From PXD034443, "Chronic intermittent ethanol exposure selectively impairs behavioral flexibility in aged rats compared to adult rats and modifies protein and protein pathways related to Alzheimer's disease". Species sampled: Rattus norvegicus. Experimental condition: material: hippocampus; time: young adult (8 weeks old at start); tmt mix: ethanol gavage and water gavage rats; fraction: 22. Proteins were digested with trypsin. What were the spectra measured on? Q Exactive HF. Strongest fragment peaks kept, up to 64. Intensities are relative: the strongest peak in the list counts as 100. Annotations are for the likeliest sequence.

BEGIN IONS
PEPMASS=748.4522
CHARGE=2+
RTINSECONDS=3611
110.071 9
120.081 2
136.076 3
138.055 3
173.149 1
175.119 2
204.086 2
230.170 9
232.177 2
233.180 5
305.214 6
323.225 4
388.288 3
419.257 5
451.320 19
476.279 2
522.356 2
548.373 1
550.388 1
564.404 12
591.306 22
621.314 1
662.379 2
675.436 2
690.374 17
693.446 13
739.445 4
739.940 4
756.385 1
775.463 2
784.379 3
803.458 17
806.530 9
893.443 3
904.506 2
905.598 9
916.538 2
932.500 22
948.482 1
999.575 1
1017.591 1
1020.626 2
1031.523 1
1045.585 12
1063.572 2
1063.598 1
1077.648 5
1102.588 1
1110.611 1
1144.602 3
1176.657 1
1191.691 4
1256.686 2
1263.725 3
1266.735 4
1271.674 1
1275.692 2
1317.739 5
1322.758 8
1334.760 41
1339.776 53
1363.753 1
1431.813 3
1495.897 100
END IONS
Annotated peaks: 305.214 (whole tag), 419.257 (b1), 451.320 (y1), 476.279 (b2), 564.404 (y2), 591.306 (b3), 662.379 (a4), 675.436 (y3-18), 690.374 (b4), 693.446 (y3), 739.445 (precursor-18^2), 739.940 (precursor-17^2), 775.463 (a5), 803.458 (b5), 806.530 (y4), 904.506 (a6), 905.598 (y5), 932.500 (b6), 1017.591 (a7), 1020.626 (y6), 1045.585 (b7), 1077.648 (y7), 1495.897 (precursor)
Ranking:
1. [TMTpro]-NGDVIELK[TMTpro] (99%)
Formula: C54[13C]14H116N12[15N]4O20 | Theoretical neutral mass: 1494.8903 Da | Mass error: -0.3 ppm | Share of listed intensity explained: 59% | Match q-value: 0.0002 | Organism: Rattus norvegicus | Measured neutral mass: 1494.890 Da